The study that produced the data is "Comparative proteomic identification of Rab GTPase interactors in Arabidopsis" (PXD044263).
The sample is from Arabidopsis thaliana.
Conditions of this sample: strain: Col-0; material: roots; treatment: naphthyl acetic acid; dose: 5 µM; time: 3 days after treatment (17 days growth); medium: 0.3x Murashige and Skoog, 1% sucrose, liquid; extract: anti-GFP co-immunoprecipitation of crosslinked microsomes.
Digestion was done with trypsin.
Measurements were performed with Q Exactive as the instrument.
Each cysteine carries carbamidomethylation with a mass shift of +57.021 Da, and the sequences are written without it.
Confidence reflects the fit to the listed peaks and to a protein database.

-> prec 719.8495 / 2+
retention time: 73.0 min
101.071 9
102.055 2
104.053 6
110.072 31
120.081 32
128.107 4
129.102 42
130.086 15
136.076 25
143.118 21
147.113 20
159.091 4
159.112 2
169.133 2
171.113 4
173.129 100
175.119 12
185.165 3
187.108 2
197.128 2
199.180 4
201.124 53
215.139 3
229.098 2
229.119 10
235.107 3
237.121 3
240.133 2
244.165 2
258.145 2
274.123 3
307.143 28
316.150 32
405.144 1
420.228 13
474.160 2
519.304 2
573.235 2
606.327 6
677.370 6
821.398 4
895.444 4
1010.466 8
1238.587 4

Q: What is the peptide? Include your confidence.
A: SIDIDSMASVICK
Confidence: high

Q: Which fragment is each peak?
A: 104.05 M immonium | 129.10 y1-H2O+ | 130.09 y1-NH3+ | 147.11 y1+ | 159.11 int SV-CO | 173.13 a2+ | 187.11 int SV | 201.12 b2+ | 229.12 int ID | 240.13 int ASV-H2O | 258.15 int ASV | 274.12 int IC | 307.14 y2+ | 316.15 b3+ | 405.14 int DSMA | 420.23 y3+ | 519.30 y4+ | 606.33 y5+ | 677.37 y6+ | 895.44 y8+ | 1010.47 y9+ | 1238.59 y11+

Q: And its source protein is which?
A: Uncharacterized protein F4M15.4 (F4M15.4, Q9C6T6), residues 748 to 760 (other genes whose proteins hold it: 4).

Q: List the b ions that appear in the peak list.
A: b2 and b3.

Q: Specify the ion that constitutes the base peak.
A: m/z 173.129 is labelled a2+, which refers to the first 2 residues (SI), charge 1+, minus CO.

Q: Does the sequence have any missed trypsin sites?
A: It has none.